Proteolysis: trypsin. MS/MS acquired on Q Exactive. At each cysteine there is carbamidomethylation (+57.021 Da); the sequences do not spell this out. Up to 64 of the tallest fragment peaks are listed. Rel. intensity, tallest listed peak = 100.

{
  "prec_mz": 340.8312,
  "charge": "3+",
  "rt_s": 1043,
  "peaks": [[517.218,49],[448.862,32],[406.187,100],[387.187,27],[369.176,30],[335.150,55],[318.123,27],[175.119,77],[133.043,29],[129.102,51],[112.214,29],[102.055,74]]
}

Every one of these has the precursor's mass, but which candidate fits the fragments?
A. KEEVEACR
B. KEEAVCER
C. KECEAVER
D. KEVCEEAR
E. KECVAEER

Choice A (KEEVEACR).

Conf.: confident, 99%
Ion assignments: imm. E = 102.055, imm. C(cam) = 133.043, y1 = 175.119, y2-NH3 = 318.123, y2 = 335.150, b3-H2O = 369.176, b3 = 387.187, y3 = 406.187, y4-H2O = 517.218